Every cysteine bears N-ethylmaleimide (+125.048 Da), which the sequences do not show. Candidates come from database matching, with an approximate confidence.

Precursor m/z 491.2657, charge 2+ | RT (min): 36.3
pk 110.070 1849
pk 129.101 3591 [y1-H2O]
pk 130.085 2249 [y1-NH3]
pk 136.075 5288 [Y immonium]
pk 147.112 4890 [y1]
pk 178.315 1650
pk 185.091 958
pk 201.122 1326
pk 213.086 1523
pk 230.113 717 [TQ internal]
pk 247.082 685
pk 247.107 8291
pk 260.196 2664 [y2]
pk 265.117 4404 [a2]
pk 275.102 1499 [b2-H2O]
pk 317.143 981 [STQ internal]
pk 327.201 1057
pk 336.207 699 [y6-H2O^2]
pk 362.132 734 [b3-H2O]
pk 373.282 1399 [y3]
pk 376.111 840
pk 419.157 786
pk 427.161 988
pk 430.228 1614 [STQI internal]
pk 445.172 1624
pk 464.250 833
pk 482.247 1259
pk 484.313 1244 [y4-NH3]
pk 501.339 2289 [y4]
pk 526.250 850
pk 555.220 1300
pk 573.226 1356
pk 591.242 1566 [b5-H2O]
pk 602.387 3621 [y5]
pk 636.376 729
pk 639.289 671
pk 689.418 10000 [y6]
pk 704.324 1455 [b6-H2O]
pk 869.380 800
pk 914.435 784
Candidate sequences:
1. EYSTQIIK	99%
Mods: none | Precursor error: -1.0 ppm | Neutral mass: 980.517 Da | Order not shown by the fragments: E1-Y2

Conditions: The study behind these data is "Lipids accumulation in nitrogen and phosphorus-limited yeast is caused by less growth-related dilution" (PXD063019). Organisms in this study: Yarrowia lipolytica and Rhodotorula toruloides. Recorded for this sample: strain: IFO0880; material: cells; method: label-free data-dependent acquisition, Orbitrap Fusion Lumos. Digestion enzyme: trypsin. Peptides were fragmented with HCD.